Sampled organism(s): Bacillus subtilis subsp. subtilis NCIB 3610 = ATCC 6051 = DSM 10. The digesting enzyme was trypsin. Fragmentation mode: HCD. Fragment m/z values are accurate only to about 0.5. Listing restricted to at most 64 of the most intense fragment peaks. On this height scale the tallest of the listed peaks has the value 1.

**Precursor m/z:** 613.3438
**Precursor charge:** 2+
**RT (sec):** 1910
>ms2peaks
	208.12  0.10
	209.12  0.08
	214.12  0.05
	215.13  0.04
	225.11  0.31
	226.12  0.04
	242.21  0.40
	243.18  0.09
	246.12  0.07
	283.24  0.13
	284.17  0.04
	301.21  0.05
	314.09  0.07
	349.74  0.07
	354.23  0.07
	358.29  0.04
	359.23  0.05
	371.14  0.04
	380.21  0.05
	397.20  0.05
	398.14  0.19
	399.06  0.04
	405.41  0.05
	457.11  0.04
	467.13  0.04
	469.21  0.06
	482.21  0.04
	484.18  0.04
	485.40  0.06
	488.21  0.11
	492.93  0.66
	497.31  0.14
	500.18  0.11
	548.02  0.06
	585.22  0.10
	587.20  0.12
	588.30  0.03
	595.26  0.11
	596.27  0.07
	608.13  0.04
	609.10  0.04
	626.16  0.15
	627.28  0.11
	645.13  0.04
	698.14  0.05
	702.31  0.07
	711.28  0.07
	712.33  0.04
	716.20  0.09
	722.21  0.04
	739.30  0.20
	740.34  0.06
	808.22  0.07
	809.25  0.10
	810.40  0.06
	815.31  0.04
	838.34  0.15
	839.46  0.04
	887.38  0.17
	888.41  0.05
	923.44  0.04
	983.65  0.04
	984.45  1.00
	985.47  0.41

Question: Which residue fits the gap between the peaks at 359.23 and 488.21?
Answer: The spacing comes out at 128.98. That corresponds to glutamate (E), residue mass 129.04.

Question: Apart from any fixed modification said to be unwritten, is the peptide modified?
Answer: No.

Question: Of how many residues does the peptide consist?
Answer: Residues: 11.

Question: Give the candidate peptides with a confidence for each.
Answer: IQPGQDVELVK
ID confidence: almost certain

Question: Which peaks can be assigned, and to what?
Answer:
214.12  a2
225.11  b2-NH3
242.21  b2
246.12  y2
359.23  y3
488.21  y4
492.93  y9++
587.20  y5
588.30  y5 isotope
702.31  y6
887.38  y8
888.41  y8 isotope
984.45  y9
985.47  y9 isotope

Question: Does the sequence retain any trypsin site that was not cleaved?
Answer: No missed cleavages.

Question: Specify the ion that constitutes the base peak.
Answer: The peak at m/z 984.45 comes from y9, that is, the last 9 residues (PGQDVELVK), charge 1+.

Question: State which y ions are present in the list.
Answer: y2, y3, y4, y5, y6, y8 and y9.

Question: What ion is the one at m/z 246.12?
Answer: Ion y2 is the peak at m/z 246.12: the last 2 residues (VK), charge 1+.